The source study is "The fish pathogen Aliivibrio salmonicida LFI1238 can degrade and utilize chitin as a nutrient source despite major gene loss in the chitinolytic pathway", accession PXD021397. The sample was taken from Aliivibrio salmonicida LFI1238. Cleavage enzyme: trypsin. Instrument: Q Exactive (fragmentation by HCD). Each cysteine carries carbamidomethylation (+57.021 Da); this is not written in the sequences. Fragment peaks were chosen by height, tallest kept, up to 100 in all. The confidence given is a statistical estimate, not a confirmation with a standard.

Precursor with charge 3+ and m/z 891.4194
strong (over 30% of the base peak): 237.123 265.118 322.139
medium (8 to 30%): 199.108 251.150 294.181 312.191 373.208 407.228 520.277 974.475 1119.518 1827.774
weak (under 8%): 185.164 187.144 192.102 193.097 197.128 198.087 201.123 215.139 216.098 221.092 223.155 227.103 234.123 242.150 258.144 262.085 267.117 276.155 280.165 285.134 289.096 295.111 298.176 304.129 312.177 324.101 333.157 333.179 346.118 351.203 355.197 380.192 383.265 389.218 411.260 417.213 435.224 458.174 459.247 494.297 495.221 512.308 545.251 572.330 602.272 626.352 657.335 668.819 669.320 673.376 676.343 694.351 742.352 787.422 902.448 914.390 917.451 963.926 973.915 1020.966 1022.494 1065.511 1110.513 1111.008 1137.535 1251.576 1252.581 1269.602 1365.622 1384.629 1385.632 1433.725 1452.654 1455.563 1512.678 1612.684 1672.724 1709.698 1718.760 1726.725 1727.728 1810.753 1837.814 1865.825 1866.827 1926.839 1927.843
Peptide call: TYGLPTIVTNCSNNYGPYHFPEK
P(correct): 0.98
Runners-up: none
Modifications: only the fixed ones | Formula: C121H174N30O37S | Theoretical neutral mass: 2671.2377 Da | Mass error: -0.5 ppm | Matched intensity: 74% | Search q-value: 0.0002 | Protein match: dTDP-glucose 4,6-dehydratase (rmlB, B6EHC6)
Identified fragments:
mz,ion
187.144,int TI-28
193.097,int YG-28
197.128,int TI-18
198.087,int TN-18
199.108,int PT
201.123,int VT
215.139,int TI
216.098,int TN
221.092,int YG
227.103,int PE
237.123,a2
258.144,y2-18
265.118,b2
276.155,y2
285.134,int HF
294.181,int LPT-18
304.129,b3-18
312.191,int LPT
322.139,b3
355.197,y3-18
373.208,y3
407.228,a4
411.260,int PTIV
417.213,b4-18
435.224,b4
512.308,int PTIVT
520.277,y4
545.251,int PYHF
626.352,int PTIVTN
657.335,y5
914.390,y15(2+)
917.451,y7
963.926,y16(2+)
974.475,y8
1110.513,y19-18(2+)
1111.008,y19-17(2+)
1119.518,y19(2+)
1137.535,y9
1251.576,y10
1252.581,y10 iso1
1365.622,y11
1452.654,y12
1612.684,y13
1709.698,y14-17
1726.725,y14
1727.728,y14 iso1
1810.753,y15-17
1827.774,y15
1926.839,y16
1927.843,y16 iso1
Likely co-fragmented peptide: LHEDKAPVTCANFLQYCQDGFYDNTLFHR (4+), giving b2 251.150, y2 312.177, b3 380.192, y3 459.247, b4 495.221, y4 572.330, y5 673.376, b6 694.351, y6 787.422, y7 902.448, y8 1065.511, y10 1269.602, y11 1384.629, y12 1512.678, y13 1672.724